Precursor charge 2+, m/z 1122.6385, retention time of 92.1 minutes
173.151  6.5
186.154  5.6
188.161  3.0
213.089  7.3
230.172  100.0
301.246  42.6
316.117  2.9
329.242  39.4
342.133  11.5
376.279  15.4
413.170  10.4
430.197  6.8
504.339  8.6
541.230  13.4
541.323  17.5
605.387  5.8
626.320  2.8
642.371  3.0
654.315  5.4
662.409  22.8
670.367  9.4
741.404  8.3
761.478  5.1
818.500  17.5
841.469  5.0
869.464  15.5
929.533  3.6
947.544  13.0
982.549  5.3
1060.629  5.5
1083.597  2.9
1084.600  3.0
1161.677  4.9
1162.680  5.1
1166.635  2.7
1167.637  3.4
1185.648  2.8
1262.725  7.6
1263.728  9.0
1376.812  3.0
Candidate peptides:
* (tmt)-VPDEAQITTIEGVGTQK(tmt) (99%)
Modifications: a TMT 6/10/11-plex tag on the N-terminus and a TMT 6/10/11-plex tag on K17
Calculated mass: 2243.2415 Da
Precursor error: +9.3 ppm
Matched intensity: 93%
Bonds covered: 15 of 16
Protein match: Aldehyde oxidase and xanthine dehydrogenase molybdopterin binding (Dhaf_3146, B8G1B6)
Species: Desulfitobacterium hafniense
Measured neutral mass: 2243.262 Da
Residues whose order the peaks leave open: P2-D3
Peaks accounted for:
internal-PD	213.089
intact tag	230.172
a1	301.246
internal-DEA	316.117
b1	329.242
internal-PDE	342.133
y1	376.279
internal-PDEA	413.170
y2	504.339
internal-PDEAQ	541.230
b3	541.323
y3	605.387
a4	642.371
internal-PDEAQI	654.315
y4	662.409
b4	670.367
b5	741.404
y5	761.478
y6	818.500
a6	841.469
b6	869.464
y7-H2O	929.533
y7	947.544
b7	982.549
y8	1060.629
b8	1083.597
b8 isotope	1084.600
y9	1161.677
y9 isotope	1162.680
b9-H2O	1166.635
b9-H2O isotope	1167.637
y10	1262.725
y10 isotope	1263.728

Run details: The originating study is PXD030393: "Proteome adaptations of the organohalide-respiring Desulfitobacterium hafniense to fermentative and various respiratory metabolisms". The sample originates from Desulfitobacterium hafniense DCB-2. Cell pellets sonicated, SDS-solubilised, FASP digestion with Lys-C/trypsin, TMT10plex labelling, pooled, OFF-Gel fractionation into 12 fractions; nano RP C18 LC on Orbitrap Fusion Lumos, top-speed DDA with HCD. Experimental condition: strain: DCB-2; material: cells; extract: OFF-Gel peptide fraction; fraction: 01. The proteins underwent trypsin digestion. Mass spectrometer Orbitrap Fusion Lumos, fragmentation HCD.